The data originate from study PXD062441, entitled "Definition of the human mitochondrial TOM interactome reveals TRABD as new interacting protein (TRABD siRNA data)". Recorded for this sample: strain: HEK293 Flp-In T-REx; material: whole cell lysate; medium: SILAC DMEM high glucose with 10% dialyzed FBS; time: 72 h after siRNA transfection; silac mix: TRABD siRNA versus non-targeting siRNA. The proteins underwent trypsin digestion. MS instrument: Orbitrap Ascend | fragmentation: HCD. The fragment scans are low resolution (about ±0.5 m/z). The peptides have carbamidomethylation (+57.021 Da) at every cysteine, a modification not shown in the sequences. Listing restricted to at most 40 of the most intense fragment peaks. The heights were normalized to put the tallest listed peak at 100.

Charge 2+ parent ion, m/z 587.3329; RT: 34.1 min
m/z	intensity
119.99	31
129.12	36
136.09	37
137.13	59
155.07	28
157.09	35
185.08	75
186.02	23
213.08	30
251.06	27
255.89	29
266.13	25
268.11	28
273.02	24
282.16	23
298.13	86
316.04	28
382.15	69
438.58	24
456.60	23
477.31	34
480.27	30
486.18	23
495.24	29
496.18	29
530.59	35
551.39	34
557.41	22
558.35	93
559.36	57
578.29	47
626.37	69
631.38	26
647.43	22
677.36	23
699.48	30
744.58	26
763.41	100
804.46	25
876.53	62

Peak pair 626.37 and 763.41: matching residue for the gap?
They sit 137.04 apart, and that matches histidine (H) (residue mass 137.06).

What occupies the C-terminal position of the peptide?
Arginine, symbol R.

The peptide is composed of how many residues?
Residues: 11.

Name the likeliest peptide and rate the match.
LALLHEGTGPR(+10)
Assignment confidence: high

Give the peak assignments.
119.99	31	n/a
129.12	36	n/a
136.09	37	n/a
137.13	59	n/a
155.07	28	n/a
157.09	35	a2
185.08	75	y1 or b2
186.02	23	n/a
213.08	30	n/a
251.06	27	n/a
255.89	29	n/a
266.13	25	n/a
268.11	28	n/a
273.02	24	n/a
282.16	23	y2
298.13	86	b3
316.04	28	n/a
382.15	69	y7^2
438.58	24	y8^2
456.60	23	n/a
477.31	34	n/a
480.27	30	n/a
486.18	23	n/a
495.24	29	y9^2 or b10^2
496.18	29	n/a
530.59	35	n/a
551.39	34	n/a
557.41	22	n/a
558.35	93	n/a
559.36	57	n/a
578.29	47	precursor-H2O^2
626.37	69	y6
631.38	26	n/a
647.43	22	n/a
677.36	23	b6
699.48	30	n/a
744.58	26	n/a
763.41	100	y7
804.46	25	n/a
876.53	62	y8

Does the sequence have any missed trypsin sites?
Zero.

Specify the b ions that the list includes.
b3 and b6.

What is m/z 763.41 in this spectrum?
The identity of the m/z 763.41 peak is y7: the last 7 residues (HEGTGPR), charge 1+.